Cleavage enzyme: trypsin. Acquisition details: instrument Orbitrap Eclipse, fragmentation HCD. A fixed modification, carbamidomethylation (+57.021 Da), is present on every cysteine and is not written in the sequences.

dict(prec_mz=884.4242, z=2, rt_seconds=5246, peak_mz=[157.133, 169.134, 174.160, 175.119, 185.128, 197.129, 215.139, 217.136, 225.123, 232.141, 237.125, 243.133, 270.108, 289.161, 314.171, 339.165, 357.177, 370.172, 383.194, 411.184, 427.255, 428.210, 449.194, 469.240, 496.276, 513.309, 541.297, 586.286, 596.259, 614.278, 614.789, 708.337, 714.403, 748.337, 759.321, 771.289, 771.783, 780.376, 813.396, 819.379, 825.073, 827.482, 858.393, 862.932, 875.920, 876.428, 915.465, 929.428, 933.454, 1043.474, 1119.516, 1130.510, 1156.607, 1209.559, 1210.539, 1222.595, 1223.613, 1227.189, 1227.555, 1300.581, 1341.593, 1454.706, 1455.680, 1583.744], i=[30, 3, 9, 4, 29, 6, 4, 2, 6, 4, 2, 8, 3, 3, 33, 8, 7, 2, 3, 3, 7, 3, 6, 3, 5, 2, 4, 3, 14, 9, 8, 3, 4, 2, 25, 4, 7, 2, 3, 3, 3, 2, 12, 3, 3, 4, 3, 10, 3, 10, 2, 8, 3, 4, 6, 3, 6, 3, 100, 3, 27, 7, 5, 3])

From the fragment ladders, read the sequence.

Since the precursor at m/z 884.4242 has charge 2+, its neutral mass is 1766.834 Da.

We read the y series from the C-terminus, starting from water plus a proton (19.018):
y1 175.119: +156.101 = R
y2 289.161: +114.042 = N
y3 449.194: +160.033 = C(+57.02)
y4 596.259: +147.065 = F
y5 759.321: +163.062 = Y
y6 858.393: +99.072 = V
y7 929.428: +71.035 = A
y8 1043.474: +114.046 = N
y9 1130.510: +87.036 = S
y10 1227.555: +97.045 = P
y11 1341.593: +114.038 = N
Beyond the last y ion, up to the whole peptide (MH+): 426.25 = a gap that this step does not resolve

The b series is read from the N-terminus and starts from a proton (1.007):
b2 185.128: +184.121 = possibly A + L/I
b3 314.171: +129.043 = E
b4 427.255: +113.084 = L/I
b5 541.297: +114.042 = N

What the steps support is [184.121 Da]ELNPSNAVYFCNR; they leave the rest open. L = Leu or Ile.

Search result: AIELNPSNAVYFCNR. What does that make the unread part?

184.121 = AI (calculated 184.121)
Total: 1766.841 Da calculated, 1766.834 Da from the precursor.

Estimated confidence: 0.99
Annotation:
157.133  a2
175.119  y1
185.128  b2
215.139  internal IE-28
225.123  internal IE-18
243.133  internal IE
289.161  y2
314.171  b3
339.165  internal ELN-18
357.177  internal ELN
370.172  internal PSNA
427.255  b4
449.194  y3
469.240  internal PSNAV
541.297  b5
596.259  y4
614.278  y10(2+)
759.321  y5
858.393  y6
875.920  p-17(2+)
876.428  p-17(2+)+i
929.428  y7
1043.474  y8
1130.510  y9
1209.559  y10-18
1210.539  y10-17
1227.555  y10
1341.593  y11
1583.744  y13